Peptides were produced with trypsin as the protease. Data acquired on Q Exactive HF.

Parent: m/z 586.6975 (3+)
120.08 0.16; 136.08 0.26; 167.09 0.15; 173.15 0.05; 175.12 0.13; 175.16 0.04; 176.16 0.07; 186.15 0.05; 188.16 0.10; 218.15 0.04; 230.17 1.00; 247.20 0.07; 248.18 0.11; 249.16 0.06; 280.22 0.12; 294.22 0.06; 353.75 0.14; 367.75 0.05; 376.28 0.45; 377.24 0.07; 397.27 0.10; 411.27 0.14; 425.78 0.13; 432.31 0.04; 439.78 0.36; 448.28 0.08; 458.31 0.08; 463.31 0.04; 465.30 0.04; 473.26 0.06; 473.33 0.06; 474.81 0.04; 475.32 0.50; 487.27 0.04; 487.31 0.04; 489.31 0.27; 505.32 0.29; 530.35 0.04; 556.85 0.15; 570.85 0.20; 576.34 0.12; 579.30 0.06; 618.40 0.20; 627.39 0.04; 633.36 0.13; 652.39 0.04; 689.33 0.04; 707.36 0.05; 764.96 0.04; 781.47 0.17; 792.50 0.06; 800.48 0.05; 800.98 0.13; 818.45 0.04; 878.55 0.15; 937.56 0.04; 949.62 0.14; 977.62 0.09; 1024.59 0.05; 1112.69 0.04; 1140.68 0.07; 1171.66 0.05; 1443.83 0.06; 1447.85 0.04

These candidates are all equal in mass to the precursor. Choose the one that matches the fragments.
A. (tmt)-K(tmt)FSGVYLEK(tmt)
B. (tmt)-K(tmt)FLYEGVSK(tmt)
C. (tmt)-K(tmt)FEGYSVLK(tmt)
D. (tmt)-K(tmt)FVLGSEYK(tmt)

(A)

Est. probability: 99%
Ion assignments: 230.17 (cleaved tag), 376.28 (y1+), 439.78 (b4++), 505.32 (y2+), 489.31 (b5++), 136.08 (immonium Y), 570.85 (b6++), 618.40 (y3+), 781.47 (y4+), 120.08 (immonium F), 878.55 (b4+), 411.27 (b3++), 949.62 (a5+), 977.62 (b5+), 1140.68 (b6+), 294.22 (b1++), 367.75 (b2++), 1024.59 (y7+), 1171.66 (y8+), 937.56 (y6+), 1112.69 (a6+), 627.39 (b7++), 487.31 (y2-H2O+)